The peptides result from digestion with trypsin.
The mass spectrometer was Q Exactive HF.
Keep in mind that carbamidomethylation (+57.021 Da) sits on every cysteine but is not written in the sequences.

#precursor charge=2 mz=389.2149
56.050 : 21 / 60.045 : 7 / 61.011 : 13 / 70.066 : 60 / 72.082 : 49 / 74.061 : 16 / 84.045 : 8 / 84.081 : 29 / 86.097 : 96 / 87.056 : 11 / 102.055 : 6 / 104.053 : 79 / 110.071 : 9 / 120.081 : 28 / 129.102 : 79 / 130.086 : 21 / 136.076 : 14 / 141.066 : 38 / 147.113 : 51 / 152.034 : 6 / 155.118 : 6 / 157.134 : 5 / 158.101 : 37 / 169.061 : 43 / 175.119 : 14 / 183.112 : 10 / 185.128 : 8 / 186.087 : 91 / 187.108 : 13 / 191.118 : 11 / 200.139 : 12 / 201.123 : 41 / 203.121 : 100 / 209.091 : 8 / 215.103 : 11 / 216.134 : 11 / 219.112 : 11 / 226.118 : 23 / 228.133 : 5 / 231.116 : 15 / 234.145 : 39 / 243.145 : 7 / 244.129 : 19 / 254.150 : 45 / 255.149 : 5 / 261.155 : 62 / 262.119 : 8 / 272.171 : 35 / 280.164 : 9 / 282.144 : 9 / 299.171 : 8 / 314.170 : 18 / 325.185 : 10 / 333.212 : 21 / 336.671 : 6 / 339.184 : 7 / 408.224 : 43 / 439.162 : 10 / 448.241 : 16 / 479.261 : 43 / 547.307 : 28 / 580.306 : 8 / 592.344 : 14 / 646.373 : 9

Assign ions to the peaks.
84.081	imm. K-NH3
86.097	imm. L/I
87.056	imm. N
120.081	imm. F
129.102	y1-H2O
130.086	y1-NH3
147.113	y1
169.061	b2-NH3
186.087	b2
243.145	y2-H2O
244.129	y2-NH3
261.155	y2
282.144	b3-NH3
299.171	b3
408.224	y3
479.261	y4
592.344	y5

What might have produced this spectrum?
1) ANIAFNK: firm
Probable co-eluting peptide: MVVDVSK, 2+, precursor 389.21. Ions: b2 231.116, y2 234.145, y3 333.212, y4 448.241, y5 547.307, y6 646.373